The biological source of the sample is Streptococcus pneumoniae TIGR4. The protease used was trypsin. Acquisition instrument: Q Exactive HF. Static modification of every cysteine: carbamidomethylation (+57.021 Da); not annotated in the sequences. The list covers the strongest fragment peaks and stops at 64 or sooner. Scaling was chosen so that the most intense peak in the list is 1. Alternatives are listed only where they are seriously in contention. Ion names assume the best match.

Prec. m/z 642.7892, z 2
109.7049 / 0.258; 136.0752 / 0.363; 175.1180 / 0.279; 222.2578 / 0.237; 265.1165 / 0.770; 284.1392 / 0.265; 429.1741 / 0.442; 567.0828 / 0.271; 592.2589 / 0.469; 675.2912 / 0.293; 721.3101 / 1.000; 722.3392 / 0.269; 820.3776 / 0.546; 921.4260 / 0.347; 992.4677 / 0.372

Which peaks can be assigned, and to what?
175.1180 (y1), 592.2589 (y5), 721.3101 (y6), 820.3776 (y7), 921.4260 (y8), 992.4677 (y9), 675.2912 (b6-H2O), 265.1165 (a2), 136.0752 (immonium Y)

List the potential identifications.
EYATVENSSER, very high

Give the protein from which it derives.
Competence-induced protein Ccs50 (ccs50, A0A0H2URR5), residues 199 to 209.